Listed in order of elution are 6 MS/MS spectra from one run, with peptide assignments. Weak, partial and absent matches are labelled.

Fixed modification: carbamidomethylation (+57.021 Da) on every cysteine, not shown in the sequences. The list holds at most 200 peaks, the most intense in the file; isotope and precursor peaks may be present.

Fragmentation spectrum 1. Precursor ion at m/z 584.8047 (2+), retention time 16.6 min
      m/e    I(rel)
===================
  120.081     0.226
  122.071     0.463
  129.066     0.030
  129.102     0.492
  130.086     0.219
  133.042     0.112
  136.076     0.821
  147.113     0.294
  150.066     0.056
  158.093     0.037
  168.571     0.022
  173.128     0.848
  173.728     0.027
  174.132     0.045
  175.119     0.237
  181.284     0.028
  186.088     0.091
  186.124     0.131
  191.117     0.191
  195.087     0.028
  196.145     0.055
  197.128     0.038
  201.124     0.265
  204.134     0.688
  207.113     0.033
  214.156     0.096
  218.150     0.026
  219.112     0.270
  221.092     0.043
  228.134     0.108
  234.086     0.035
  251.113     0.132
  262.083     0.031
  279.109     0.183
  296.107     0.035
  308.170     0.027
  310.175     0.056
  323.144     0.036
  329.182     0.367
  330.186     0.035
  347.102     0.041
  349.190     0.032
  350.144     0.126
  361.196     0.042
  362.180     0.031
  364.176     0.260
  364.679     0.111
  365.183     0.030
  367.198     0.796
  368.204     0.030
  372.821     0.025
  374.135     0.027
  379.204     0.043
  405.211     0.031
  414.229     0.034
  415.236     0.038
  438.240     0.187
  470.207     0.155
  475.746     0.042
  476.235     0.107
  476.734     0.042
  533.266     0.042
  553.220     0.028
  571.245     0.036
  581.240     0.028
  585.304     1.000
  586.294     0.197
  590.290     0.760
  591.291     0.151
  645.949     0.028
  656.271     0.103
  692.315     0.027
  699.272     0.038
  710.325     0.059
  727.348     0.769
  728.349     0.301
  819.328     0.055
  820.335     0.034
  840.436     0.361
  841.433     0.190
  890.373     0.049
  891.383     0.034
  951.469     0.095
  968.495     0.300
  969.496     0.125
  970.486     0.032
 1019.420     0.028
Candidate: TVQIHGQE[Methyl]SR
ID confidence: high
Mods: methylation on E8
Calculated mass: 1167.5996 Da
Bond coverage: 7 of 9
Observed mass: 1167.595 Da
Peak labels: 158.093 = y1-NH3, 173.128 = a2, 174.132 = a2 iso1, 175.119 = y1, 201.124 = b2, 308.170 = IHG internal, 323.144 = HGQ internal, 329.182 = b3, 330.186 = b3 iso1, 364.176 = y6++, 364.679 = y6++ iso1, 365.183 = y6++ iso2, 405.211 = y3, 475.746 = y8-H2O++, 476.235 = y8-NH3++, 476.734 = y8-NH3++ iso1, 533.266 = y4, 590.290 = y5, 591.291 = y5 iso1, 710.325 = y6-NH3, 727.348 = y6, 728.349 = y6 iso1, 840.436 = y7, 841.433 = y7 iso1, 951.469 = y8-NH3, 968.495 = y8, 969.496 = y8 iso1

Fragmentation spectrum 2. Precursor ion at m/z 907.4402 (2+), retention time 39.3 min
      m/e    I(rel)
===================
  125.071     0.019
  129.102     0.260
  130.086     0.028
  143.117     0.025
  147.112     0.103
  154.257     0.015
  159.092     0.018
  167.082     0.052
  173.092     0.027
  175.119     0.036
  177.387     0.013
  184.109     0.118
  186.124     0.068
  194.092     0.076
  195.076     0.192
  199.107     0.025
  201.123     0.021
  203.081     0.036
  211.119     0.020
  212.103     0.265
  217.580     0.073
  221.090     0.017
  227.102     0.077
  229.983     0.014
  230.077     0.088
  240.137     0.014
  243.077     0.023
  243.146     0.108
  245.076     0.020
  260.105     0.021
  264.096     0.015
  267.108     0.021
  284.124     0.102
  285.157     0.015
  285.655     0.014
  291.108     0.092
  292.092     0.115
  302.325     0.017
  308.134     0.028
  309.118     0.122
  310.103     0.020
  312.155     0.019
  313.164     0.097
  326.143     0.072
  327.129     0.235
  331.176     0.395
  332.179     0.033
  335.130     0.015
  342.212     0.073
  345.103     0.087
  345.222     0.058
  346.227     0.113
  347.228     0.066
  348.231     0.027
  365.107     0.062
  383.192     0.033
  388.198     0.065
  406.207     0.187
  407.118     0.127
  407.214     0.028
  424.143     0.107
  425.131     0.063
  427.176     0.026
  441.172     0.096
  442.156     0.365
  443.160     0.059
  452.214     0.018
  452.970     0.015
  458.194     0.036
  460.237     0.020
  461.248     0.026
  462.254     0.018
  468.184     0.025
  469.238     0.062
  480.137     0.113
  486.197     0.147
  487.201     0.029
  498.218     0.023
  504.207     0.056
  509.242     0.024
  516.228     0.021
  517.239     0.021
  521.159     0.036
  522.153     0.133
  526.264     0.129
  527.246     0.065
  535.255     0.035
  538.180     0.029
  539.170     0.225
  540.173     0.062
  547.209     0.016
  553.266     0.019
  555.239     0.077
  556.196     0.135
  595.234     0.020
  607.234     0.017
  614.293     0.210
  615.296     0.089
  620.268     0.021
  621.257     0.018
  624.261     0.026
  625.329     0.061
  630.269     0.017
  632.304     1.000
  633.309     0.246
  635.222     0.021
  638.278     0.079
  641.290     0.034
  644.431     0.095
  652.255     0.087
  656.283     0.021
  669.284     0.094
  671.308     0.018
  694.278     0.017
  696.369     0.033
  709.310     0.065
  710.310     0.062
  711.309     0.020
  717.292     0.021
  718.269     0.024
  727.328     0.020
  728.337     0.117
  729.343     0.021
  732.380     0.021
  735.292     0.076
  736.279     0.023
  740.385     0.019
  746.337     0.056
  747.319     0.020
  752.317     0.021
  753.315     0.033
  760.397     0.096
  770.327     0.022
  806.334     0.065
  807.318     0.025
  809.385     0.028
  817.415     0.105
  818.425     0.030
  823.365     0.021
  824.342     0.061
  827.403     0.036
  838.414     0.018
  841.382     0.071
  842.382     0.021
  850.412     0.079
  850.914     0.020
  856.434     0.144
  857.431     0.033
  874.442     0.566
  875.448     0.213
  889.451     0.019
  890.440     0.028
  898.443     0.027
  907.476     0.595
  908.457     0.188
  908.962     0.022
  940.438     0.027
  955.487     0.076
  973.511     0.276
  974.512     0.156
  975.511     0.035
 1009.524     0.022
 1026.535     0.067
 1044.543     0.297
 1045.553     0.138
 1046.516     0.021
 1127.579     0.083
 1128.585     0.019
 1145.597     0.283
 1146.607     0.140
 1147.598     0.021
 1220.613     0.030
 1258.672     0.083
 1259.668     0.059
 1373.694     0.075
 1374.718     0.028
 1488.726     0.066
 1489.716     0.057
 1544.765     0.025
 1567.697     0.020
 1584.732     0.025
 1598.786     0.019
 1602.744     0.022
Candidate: NPNDDLTAVGGKPEGW[Oxidation]K
ID confidence: moderate
Observed mass: 1812.866 Da
Peak labels: 129.102 = y1-H2O, 130.086 = y1-NH3, 147.112 = y1, 159.092 = imm. W, 173.092 = TA internal, 184.109 = a2, 186.124 = GK internal, 194.092 = b2-H2O, 195.076 = b2-NH3, 199.107 = PE-CO internal, 212.103 = b2, 227.102 = PE internal, 230.077 = ND internal, 243.146 = GGK internal, 260.105 = GW[Oxidation] internal, 284.124 = PEG internal, 285.157 = AVGG internal, 308.134 = b3-H2O, 309.118 = b3-NH3, 326.143 = b3, 327.129 = PND internal, 331.176 = y2-H2O, 332.179 = y2-H2O iso1, 342.212 = VGGK internal, 345.103 = NDD internal, 388.198 = y3-H2O, 406.207 = y3, 407.214 = y3 iso1, 424.143 = b4-NH3, 441.172 = b4, 442.156 = PNDD internal, 443.160 = PNDD internal iso1, 486.197 = PEGW[Oxidation] internal, 487.201 = PEGW[Oxidation] internal iso1, 517.239 = y4-H2O, 535.255 = y4, 538.180 = b5-H2O, 539.170 = b5-NH3, 540.173 = b5-NH3 iso1, 555.239 = PNDDL internal, 556.196 = b5, 614.293 = y5-H2O, 615.296 = y5-H2O iso1, 632.304 = y5, 633.309 = y5 iso1, 641.290 = a6, 652.255 = b6-NH3, 656.283 = PNDDLT internal, 669.284 = b6, 752.317 = b7-H2O, 753.315 = b7-NH3, 760.397 = y6, 770.327 = b7, 817.415 = y7, 818.425 = y7 iso1, 823.365 = b8-H2O, 824.342 = b8-NH3, 850.412 = y16++, 850.914 = y16++ iso1, 856.434 = y8-H2O, 857.431 = y8-H2O iso1, 874.442 = y8, 875.448 = y8 iso1, 898.443 = precursor-H2O++, 940.438 = b9, 955.487 = y9-H2O, 973.511 = y9, 974.512 = y9 iso1, 975.511 = y9 iso2, 1026.535 = y10-H2O, 1044.543 = y10, 1045.553 = y10 iso1, 1127.579 = y11-H2O, 1128.585 = y11-H2O iso1, 1145.597 = y11, 1146.607 = y11 iso1, 1258.672 = y12, 1259.668 = y12 iso1, 1373.694 = y13, 1488.726 = y14, 1602.744 = y15

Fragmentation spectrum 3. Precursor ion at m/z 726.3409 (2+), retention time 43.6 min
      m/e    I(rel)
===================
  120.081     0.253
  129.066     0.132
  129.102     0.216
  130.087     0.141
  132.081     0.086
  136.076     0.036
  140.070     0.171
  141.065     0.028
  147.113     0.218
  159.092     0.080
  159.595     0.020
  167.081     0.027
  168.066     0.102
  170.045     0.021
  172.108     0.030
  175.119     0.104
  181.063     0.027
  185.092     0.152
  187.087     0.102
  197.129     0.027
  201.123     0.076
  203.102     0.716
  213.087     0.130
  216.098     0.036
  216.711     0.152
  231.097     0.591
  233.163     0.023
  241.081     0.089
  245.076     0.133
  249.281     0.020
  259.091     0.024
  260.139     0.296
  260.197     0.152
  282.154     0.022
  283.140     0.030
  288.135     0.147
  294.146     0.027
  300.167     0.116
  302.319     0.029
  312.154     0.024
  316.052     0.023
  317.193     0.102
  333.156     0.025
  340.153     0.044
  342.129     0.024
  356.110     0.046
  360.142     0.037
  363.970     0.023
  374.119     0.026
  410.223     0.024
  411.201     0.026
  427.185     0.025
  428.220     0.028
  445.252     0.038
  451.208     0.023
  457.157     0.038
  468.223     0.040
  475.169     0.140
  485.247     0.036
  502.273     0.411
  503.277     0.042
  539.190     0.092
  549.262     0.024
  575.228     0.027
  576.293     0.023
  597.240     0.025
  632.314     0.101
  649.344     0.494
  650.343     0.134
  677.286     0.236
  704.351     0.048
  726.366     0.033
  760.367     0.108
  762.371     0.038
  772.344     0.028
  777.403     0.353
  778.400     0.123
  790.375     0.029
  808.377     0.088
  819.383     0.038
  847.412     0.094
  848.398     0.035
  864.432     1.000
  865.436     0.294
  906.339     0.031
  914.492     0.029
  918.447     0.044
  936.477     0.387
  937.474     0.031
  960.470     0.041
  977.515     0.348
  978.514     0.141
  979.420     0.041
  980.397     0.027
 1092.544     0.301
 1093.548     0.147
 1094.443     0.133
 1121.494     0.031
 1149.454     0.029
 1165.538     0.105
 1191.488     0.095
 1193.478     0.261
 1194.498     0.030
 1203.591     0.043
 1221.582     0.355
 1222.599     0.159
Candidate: TEEDLSQFGQQR[Methyl]
ID confidence: moderate
Observed mass: 1450.667 Da
Peak labels: 120.081 = imm. F, 172.108 = y1-NH3, 201.123 = LS internal, 203.102 = a2, 213.087 = b2-H2O, 216.098 = SQ internal, 231.097 = b2, 241.081 = EE-H2O internal, 245.076 = ED internal, 259.091 = EE internal, 300.167 = y2-NH3, 317.193 = y2, 333.156 = QFG internal, 342.129 = b3-H2O, 356.110 = EED-H2O internal, 360.142 = b3, 374.119 = EED internal, 445.252 = y3, 457.157 = b4-H2O, 475.169 = b4, 485.247 = y4-NH3, 502.273 = y4, 503.277 = y4 iso1, 632.314 = y5-NH3, 649.344 = y5, 650.343 = y5 iso1, 760.367 = y6-NH3, 777.403 = y6, 778.400 = y6 iso1, 847.412 = y7-NH3, 864.432 = y7, 865.436 = y7 iso1, 977.515 = y8, 978.514 = y8 iso1, 1092.544 = y9, 1093.548 = y9 iso1, 1221.582 = y10

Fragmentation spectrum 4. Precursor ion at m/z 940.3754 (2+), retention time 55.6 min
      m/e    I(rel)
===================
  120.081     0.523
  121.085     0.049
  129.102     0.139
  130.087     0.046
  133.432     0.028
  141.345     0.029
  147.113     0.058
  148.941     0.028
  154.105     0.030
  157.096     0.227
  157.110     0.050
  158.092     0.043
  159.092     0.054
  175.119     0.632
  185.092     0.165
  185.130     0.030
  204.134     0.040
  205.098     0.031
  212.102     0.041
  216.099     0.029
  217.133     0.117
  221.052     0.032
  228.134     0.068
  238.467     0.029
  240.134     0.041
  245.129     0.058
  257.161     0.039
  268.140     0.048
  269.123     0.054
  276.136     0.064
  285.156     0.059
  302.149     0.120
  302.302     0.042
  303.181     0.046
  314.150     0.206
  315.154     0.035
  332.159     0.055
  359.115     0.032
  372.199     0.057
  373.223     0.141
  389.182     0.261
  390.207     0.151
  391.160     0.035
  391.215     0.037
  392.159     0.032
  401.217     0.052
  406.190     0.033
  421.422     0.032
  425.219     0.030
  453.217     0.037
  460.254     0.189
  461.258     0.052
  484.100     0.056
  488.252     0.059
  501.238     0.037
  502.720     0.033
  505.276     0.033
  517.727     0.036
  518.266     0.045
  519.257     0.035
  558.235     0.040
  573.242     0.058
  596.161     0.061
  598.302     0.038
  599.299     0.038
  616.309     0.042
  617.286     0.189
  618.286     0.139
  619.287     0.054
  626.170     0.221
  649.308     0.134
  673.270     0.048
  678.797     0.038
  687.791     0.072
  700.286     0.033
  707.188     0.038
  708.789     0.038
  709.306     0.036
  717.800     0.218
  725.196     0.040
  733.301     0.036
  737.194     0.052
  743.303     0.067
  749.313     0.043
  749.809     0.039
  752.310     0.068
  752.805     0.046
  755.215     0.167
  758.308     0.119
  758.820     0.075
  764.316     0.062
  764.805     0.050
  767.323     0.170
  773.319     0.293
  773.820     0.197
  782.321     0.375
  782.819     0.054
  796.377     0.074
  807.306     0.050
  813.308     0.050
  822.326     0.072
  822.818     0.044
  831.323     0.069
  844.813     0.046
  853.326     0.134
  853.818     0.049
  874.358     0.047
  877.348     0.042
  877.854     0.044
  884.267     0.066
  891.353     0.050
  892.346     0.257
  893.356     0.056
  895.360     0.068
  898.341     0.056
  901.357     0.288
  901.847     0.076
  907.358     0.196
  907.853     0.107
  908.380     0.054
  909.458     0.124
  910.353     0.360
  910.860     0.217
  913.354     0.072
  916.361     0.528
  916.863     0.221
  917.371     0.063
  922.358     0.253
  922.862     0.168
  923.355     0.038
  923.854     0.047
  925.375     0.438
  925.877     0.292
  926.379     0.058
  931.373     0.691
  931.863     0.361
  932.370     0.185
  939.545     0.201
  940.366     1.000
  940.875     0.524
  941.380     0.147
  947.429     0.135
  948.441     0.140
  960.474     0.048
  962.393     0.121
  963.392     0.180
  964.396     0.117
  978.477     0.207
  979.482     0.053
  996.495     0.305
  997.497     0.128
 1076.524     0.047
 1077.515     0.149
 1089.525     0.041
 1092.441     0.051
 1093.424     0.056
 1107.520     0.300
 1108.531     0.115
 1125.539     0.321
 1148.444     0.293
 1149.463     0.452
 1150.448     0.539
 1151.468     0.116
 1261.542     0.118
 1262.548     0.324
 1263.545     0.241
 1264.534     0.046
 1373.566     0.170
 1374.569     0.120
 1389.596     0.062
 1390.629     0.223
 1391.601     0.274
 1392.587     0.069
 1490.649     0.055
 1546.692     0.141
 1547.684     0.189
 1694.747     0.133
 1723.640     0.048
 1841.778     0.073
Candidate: GGSDEAAEESLFMQSQR, carrying a calcium ion in place of two protons (+37.947 Da) at an undetermined site
ID confidence: high
Observed mass: 1878.736 Da
Peak labels: 120.081 = imm. F, 121.085 = imm. F iso1, 157.110 = y1-H2O, 158.092 = y1-NH3, 175.119 = y1, 303.181 = y2, 372.199 = y3-H2O, 390.207 = y3, 484.100 = b5, 501.238 = y4-NH3, 518.266 = y4, 626.170 = b7, 649.308 = y5, 737.194 = b8-H2O, 755.215 = b8, 796.377 = y6, 831.323 = y14-NH3++, 874.358 = y15-H2O++, 884.267 = b9, 909.458 = y7, 931.373 = precursor-H2O++, 931.863 = precursor-NH3++, 932.370 = precursor-NH3++ iso1, 978.477 = y8-H2O, 979.482 = y8-H2O iso1, 996.495 = y8, 997.497 = y8 iso1, 1107.520 = y9-H2O, 1108.531 = y9-H2O iso1, 1125.539 = y9

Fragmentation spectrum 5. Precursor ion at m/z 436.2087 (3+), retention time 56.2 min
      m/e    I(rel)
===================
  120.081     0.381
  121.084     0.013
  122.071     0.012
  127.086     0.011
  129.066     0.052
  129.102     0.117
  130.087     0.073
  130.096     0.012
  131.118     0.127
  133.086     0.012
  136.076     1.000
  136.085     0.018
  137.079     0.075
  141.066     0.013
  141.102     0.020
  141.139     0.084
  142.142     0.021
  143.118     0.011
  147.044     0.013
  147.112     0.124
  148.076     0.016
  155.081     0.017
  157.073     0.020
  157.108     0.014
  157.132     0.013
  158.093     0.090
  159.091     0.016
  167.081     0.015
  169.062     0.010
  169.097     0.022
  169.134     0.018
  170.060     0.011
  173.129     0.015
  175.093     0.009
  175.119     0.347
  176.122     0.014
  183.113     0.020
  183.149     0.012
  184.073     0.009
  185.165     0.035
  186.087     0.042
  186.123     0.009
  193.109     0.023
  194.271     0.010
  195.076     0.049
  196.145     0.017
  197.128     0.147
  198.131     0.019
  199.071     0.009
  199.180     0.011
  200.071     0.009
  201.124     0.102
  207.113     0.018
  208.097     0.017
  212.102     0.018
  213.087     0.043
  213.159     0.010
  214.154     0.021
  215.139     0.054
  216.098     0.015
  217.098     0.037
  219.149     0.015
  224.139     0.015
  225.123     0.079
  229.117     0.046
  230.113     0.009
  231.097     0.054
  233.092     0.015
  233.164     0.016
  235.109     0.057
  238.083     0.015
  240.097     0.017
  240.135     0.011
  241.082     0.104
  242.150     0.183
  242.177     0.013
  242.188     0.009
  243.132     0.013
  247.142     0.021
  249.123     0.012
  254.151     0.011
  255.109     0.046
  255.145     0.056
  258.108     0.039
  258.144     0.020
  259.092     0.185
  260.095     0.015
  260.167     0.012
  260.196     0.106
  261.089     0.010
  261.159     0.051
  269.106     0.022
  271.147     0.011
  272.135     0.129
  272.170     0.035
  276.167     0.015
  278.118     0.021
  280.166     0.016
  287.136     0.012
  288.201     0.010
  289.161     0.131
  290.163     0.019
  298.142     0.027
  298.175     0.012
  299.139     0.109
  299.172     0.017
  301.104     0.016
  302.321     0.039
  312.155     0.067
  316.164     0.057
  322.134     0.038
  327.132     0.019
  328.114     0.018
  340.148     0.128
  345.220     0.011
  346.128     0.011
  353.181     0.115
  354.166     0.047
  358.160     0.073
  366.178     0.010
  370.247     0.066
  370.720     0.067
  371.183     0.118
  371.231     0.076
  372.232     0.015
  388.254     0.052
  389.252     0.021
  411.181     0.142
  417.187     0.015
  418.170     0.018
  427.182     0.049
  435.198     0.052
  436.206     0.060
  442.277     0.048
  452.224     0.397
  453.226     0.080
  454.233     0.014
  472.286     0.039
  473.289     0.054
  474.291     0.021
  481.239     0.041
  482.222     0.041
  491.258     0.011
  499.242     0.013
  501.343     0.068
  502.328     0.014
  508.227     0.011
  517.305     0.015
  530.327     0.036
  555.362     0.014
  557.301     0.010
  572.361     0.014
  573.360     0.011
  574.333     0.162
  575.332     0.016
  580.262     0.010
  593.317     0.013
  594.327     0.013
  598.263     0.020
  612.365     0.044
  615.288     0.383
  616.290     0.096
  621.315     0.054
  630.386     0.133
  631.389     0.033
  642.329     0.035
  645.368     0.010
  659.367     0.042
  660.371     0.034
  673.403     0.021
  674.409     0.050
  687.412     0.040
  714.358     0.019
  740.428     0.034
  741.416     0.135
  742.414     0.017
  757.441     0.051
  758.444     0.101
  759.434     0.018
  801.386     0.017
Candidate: EEVFSVYYNR via the M+1 peak
ID confidence: very high
Mods: none
Calculated mass: 1304.6037 Da
Bond coverage: 8 of 9
Observed mass: 1305.604 Da (M+1 peak)
Peak labels: 120.081 = imm. F, 121.084 = imm. F iso1, 136.076 = imm. Y, 137.079 = imm. Y iso1, 157.108 = y1-H2O, 158.093 = y1-NH3, 175.119 = y1, 176.122 = y1 iso1, 201.124 = EV-CO internal, 207.113 = FS-CO internal, 217.098 = FS-H2O internal, 219.149 = VF-CO internal, 229.117 = EV internal, 231.097 = a2, 235.109 = FS internal, 241.082 = b2-H2O, 247.142 = VF internal, 259.092 = b2, 260.095 = b2 iso1, 272.135 = y2-NH3, 289.161 = y2, 290.163 = y2 iso1, 299.139 = YY-CO internal, 327.132 = YY internal, 340.148 = b3-H2O, 358.160 = b3, 452.224 = y3, 453.226 = y3 iso1, 454.233 = y3 iso2, 598.263 = y4-NH3, 615.288 = y4, 616.290 = y4 iso1, 714.358 = y5, 801.386 = y6

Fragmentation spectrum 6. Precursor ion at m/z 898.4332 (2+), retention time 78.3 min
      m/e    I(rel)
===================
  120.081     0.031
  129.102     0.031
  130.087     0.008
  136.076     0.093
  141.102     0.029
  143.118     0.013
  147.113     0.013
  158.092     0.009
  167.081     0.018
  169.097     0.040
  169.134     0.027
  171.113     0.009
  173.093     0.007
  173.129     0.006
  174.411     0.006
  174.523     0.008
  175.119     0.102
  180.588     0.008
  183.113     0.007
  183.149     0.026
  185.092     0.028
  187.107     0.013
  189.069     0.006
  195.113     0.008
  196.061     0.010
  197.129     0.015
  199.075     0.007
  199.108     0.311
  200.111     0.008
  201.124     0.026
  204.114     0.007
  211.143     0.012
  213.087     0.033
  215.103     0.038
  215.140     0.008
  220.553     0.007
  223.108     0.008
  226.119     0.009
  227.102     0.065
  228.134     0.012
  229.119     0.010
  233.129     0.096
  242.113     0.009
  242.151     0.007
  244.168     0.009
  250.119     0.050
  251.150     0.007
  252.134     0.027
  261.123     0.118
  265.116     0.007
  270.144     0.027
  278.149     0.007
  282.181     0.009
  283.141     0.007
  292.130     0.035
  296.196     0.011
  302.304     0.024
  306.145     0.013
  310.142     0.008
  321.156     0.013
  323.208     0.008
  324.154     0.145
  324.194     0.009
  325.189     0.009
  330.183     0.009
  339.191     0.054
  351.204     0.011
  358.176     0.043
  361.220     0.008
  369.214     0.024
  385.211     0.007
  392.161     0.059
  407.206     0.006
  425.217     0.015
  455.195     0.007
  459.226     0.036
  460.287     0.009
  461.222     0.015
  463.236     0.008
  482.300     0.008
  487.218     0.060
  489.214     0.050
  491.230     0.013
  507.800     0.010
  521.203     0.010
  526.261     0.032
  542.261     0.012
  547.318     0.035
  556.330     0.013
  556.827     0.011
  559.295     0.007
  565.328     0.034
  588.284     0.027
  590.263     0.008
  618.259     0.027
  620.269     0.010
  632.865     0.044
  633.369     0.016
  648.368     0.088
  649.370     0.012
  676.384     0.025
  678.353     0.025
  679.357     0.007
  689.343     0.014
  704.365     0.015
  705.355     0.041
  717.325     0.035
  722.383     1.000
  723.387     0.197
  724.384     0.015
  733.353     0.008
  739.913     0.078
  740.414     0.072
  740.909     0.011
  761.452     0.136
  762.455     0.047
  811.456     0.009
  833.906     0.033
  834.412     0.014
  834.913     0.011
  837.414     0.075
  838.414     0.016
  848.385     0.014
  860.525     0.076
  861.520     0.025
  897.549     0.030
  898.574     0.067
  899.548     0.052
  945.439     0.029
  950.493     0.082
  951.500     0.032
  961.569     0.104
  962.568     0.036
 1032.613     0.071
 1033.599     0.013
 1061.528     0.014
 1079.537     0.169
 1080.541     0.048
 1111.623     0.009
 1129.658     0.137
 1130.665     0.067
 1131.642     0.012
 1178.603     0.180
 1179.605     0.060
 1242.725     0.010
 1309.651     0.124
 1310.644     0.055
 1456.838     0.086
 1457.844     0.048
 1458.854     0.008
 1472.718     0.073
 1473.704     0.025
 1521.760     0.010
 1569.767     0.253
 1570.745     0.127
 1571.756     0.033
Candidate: no reliable match
Observed mass: 1794.852 Da

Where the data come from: Origin (species): Mus musculus. Digest: trypsin. The mass spectrometer used was Q Exactive, with HCD as the fragmentation method.